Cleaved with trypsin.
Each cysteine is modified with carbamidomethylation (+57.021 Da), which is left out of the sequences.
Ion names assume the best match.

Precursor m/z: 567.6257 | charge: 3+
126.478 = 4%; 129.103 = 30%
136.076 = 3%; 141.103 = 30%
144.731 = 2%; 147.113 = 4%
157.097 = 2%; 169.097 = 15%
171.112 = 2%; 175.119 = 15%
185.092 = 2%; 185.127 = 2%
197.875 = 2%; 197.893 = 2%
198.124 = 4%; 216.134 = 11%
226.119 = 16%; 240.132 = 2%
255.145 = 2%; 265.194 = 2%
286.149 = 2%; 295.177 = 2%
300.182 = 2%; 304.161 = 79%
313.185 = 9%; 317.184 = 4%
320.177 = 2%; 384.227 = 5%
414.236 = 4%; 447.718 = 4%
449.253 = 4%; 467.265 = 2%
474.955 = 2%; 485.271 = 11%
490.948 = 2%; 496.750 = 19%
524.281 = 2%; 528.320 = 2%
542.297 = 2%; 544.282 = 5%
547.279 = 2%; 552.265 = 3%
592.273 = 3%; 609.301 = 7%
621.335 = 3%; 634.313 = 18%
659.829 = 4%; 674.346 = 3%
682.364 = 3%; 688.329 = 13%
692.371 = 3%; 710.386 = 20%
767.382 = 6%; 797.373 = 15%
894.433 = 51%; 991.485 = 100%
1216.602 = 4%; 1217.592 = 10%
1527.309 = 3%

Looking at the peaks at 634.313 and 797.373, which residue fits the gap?
Gap of 163.060 observed, consistent with residue mass 163.063 for tyrosine (Y).

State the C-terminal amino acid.
R = arginine.

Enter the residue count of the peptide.
15 amino acid residues.

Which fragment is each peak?
175.12 y1
304.16 y2
547.28 y4
634.31 y5
797.37 y6
894.43 y7
447.72 y7++
991.49 y8
1216.60 y10
169.10 b2
384.23 b4
485.27 b5
710.39 b7
286.15 y2-H2O
467.27 b5-H2O
692.37 b7-H2O
141.10 a2
157.10 int. PS-CO
185.09 int. PS
198.12 int. PQ-CO
216.13 int. SK
226.12 int. PQ
295.18 int. PSK-H2O
313.19 int. PSK
317.18 int. SKT
414.24 int. PSKT
688.33 int. PPYSKD
136.08 imm. Y

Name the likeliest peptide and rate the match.
APSKTPQPPYSKDER (0.99)

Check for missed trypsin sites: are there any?
Missed cleavage count: 2; located after K4 and K12.

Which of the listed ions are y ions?
y1, y2, y4, y5, y6, y7, y8 and y10.

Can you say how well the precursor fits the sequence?
Referenced to the computed m/z of 567.6249, the error is +1.4 ppm.

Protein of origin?
Chromatin modification-related protein EAF3 (SMACR_06778, A0A8S8ZRU8), residues 2 to 16.